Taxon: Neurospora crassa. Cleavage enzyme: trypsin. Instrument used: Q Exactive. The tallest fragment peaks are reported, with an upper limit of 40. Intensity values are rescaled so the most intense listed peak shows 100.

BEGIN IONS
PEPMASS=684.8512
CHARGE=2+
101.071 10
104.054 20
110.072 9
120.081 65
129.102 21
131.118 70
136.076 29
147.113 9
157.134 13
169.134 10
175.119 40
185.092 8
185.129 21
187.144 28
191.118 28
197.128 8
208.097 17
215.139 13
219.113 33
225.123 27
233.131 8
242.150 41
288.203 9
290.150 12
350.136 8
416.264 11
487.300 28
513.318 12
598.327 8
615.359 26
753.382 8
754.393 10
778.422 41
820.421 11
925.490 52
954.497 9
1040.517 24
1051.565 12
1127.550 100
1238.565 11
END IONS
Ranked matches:
- LQSDFYQAQLR - 0.99
Modifications: none
Elemental formula: C61H93N17O19
Mass error: +3.3 ppm
Matched intensity: 56%
Bond coverage: 9 of 10
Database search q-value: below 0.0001
Measured neutral mass: 1367.688 Da
Order not fixed by the main ion series: L1-Q2
Peak identities: {"y1 +R": 175.119, "y2 +L": 288.203, "y3 +Q": 416.264, "y4 +A": 487.300, "y5 +Q": 615.359, "y6 +Y": 778.422, "y7 +F": 925.490, "y8 +D": 1040.517, "y9 +S": 1127.550, "b2 +LQ": 242.150, "y5-NH3": 598.327, "b2-NH3": 225.123, "int(SDF)": 350.136, "Q immonium": 101.071, "F immonium": 120.081, "Y immonium": 136.076}